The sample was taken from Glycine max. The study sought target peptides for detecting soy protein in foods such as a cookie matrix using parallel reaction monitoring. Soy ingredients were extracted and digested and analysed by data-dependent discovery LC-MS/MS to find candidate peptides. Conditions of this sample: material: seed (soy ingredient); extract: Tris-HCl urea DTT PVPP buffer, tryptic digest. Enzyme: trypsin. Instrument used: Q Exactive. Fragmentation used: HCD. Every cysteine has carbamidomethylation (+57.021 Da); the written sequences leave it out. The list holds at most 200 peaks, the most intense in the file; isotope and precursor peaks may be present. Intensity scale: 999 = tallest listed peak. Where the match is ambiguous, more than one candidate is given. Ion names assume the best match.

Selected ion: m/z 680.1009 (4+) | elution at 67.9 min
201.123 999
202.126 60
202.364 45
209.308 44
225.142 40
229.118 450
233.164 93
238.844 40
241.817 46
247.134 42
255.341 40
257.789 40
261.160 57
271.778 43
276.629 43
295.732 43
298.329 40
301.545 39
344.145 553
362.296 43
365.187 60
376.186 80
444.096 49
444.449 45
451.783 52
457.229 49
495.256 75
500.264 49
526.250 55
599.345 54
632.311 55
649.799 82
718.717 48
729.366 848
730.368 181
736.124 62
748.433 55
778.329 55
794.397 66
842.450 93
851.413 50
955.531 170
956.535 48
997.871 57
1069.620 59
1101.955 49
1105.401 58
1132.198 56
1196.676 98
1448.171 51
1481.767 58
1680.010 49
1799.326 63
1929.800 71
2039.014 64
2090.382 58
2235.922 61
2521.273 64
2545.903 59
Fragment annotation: 201.123 a2, 202.126 a2 13C, 229.118 b2, 233.164 internal IF-CO, 261.160 internal IF, 344.145 b3, 365.187 y6²⁺, 376.186 internal DIF, 457.229 b4, 495.256 y4, 632.311 y5, 729.366 y6, 730.368 y6 13C, 842.450 y7, 851.413 y15²⁺, 955.531 y8, 956.535 y8 13C, 1196.676 y11
First choice: DLDIFLSIVDM(ox)NEGALLLPHFNSK [90%]
PTMs: oxidation on M11 | Elemental formula: C123H193N29O38S | Theoretical neutral mass: 2716.3782 Da | Precursor mass error: -1.4 ppm | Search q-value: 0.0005 | Residues whose order the peaks leave open: D1-L2, F5-V9, D10-E13, G14-L16, F21-K24